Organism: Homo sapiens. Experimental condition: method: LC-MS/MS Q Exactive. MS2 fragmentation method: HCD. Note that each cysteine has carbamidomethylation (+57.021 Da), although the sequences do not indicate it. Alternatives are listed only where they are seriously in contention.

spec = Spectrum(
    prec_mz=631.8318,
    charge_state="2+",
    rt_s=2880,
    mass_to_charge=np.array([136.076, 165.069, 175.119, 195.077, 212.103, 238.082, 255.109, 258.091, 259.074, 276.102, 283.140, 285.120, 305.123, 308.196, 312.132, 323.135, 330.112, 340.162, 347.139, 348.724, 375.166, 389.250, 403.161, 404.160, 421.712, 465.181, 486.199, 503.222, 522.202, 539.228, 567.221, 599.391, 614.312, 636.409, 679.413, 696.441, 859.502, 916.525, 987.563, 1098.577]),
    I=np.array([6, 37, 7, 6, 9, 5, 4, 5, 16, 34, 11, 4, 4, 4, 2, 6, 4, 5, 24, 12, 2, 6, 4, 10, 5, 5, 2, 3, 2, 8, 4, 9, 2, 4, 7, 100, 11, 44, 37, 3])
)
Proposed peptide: M(+15.99)QAGYPPITIR 0.99
Modified residues: oxidation on M1
Monoisotopic mass: 1261.6489 Da
Explained intensity: 80%
Backbone bonds with an ion: 7 of 10
From protein: Protein adenylyltransferase FICD (FICD, Q9BVA6)
Observed mass: 1261.649 Da
Residues whose order the peaks leave open: M1-Q2, P7-I8, T9-I10
Matched peaks: 136.08 = imm. Y; 175.12 = y1; 212.10 = b2-64; 258.09 = b2-18; 259.07 = b2-17; 276.10 = b2; 283.14 = b3-64; 308.20 = internal-PPI; 330.11 = b3-17; 340.16 = b4-64; 347.14 = b3; 348.72 = y6^2+; 389.25 = y3; 404.16 = b4; 503.22 = b5-64; 539.23 = a5; 567.22 = b5; 599.39 = y5; 679.41 = y6-17; 696.44 = y6; 859.50 = y7; 916.53 = y8; 987.56 = y9